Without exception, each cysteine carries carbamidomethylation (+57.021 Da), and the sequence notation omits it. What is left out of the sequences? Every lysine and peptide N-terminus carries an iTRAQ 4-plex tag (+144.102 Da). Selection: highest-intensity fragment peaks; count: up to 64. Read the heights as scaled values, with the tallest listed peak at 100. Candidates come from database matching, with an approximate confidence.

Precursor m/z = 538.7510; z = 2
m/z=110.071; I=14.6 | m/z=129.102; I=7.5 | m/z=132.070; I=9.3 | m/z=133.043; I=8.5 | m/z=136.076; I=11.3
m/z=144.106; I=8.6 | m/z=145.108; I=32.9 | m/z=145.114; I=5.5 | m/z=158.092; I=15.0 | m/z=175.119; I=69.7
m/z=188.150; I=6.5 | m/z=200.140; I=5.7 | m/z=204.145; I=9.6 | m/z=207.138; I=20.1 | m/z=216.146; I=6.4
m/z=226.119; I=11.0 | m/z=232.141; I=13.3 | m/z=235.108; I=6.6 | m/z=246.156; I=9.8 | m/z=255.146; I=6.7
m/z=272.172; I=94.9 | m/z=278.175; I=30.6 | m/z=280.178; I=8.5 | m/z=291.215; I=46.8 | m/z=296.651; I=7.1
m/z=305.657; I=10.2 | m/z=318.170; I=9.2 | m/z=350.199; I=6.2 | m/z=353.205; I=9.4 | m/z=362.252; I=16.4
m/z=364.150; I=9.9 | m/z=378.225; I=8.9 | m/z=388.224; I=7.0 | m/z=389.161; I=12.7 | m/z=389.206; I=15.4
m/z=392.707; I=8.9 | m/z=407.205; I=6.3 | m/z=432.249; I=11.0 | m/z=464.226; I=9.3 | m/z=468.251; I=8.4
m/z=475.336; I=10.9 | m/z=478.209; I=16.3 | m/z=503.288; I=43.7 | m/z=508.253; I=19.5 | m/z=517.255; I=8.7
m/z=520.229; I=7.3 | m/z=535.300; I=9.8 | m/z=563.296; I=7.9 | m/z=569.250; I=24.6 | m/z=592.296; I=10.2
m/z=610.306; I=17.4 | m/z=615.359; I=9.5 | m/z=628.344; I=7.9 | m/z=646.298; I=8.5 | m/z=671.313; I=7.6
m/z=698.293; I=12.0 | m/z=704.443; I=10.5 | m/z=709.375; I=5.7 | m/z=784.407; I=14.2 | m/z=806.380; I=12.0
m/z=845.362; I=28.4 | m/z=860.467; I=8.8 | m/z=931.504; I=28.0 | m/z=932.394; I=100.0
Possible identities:
  SFEYCAR [99%]
Mods: only the fixed ones
Intensity explained: 26%
Cleavages seen: 6 of 6
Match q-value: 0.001
Source protein: Mitochondrial Rho GTPase 1 (Rhot1, Q8BG51)
Taxon: Mus musculus
Residues the ladder does not order: none
Assigned peaks:
175.119 → y1
246.156 → y2
569.250 → y4
698.293 → y5
845.362 → y6
232.141 → b1
508.253 → b3
671.313 → b4
158.092 → y1-17
389.161 → y3-17
204.145 → a1
133.043 → imm. C(cam)
136.076 → imm. Y
145.108 → tag ion

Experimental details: The sample under study is from Mus musculus. The sample: material: sperm; itraq mix: Cmtm4 knockout and wild type. Proteins were proteolysed with trypsin. Mass spectrometer used: Q Exactive.